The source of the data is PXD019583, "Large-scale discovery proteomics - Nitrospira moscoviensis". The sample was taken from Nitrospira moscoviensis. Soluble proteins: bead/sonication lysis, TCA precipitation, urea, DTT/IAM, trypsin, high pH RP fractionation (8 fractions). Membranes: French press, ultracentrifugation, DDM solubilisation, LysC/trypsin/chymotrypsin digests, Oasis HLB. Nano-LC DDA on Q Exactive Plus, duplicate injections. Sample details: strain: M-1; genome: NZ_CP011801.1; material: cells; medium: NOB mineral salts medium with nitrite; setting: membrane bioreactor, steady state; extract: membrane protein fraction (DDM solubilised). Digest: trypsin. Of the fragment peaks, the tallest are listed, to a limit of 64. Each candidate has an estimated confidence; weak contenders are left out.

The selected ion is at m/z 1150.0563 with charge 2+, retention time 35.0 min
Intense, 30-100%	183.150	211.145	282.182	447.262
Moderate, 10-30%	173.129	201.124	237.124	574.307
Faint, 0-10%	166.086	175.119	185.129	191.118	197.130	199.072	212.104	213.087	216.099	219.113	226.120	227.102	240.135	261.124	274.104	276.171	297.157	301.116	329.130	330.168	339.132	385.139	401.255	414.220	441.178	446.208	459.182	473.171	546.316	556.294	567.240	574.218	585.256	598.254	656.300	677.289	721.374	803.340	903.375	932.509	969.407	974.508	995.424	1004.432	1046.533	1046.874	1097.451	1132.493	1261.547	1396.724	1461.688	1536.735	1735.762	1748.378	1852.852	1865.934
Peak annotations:
mz,ion
447.262,y4
282.182,internal-PIA
173.129,a2
201.124,b2
237.124,y2
166.086,y1
330.168,b3
1852.852,b18
585.256,b6-H2O
656.300,b7-H2O
1261.547,b12-H2O
274.104,internal-TGD
1004.432,b10
459.182,internal-NDTQ
1396.724,y13
301.116,internal-DAN
1735.762,b17-H2O
1132.493,b11
903.375,b9
219.113,y2-H2O
Match: SLETGDANDTQFKAGMSVPIAF
Confidence in the match: good, 90%
Precursor error: +6.2 ppm; Matched intensity: 41%; Precursor neutral mass: 2298.098 Da; Order taken from the database: S1-L2, T4-D9, F12-V18, P19-I20